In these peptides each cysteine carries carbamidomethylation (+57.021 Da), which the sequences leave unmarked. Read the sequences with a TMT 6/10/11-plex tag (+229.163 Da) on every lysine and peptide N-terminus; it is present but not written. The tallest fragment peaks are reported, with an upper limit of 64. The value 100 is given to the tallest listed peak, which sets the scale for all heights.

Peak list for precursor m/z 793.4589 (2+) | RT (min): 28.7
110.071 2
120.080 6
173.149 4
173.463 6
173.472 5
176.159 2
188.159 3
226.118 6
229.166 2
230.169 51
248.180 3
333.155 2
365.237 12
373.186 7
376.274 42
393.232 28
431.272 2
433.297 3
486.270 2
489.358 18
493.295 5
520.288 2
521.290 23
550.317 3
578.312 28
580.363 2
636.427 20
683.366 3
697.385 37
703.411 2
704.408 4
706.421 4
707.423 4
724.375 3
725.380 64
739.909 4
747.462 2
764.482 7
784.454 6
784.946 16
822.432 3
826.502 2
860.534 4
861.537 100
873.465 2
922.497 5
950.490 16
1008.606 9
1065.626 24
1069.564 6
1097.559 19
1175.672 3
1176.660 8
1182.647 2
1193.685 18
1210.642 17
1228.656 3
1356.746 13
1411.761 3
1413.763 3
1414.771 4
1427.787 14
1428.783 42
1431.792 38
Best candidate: YQGFPQFIK 99%
Mods: only the fixed ones
Chemical formula: C72[13C]8H118N14[15N]2O17
Mass error: -2.4 ppm
Explained intensity: 76%
Cleavages seen: 8 of 8
Organism: Chaetomium thermophilum
Neutral mass: 1584.903 Da
Order not shown by the fragments: none
Assigned peaks: 120.080 [imm. F]; 226.118 [PQ internal]; 230.169 [intact tag]; 333.155 [QGF internal]; 365.237 [a1+]; 373.186 [FPQ internal]; 376.274 [y1+]; 393.232 [b1+]; 431.272 [y5++]; 486.270 [PQFI internal]; 489.358 [y2+]; 493.295 [a2+]; 521.290 [b2+]; 550.317 [a3+]; 578.312 [b3+]; 636.427 [y3+]; 697.385 [a4+]; 725.380 [b4+]; 747.462 [y4-NH3+]; 764.482 [y4+]; 784.454 [prec-H2O++]; 784.946 [prec-NH3++]; 822.432 [b5+]; 861.537 [y5+]; 922.497 [a6+]; 950.490 [b6+]; 1008.606 [y6+]; 1065.626 [y7+]; 1069.564 [a7+]; 1097.559 [b7+]; 1176.660 [y8-NH3+]; 1182.647 [a8+]; 1193.685 [y8+]; 1210.642 [b8+]

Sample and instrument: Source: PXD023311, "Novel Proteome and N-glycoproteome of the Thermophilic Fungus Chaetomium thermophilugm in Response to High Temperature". Derived from Thermochaetoides thermophila. The digest was prepared with trypsin. Measured on Q Exactive Plus (HCD).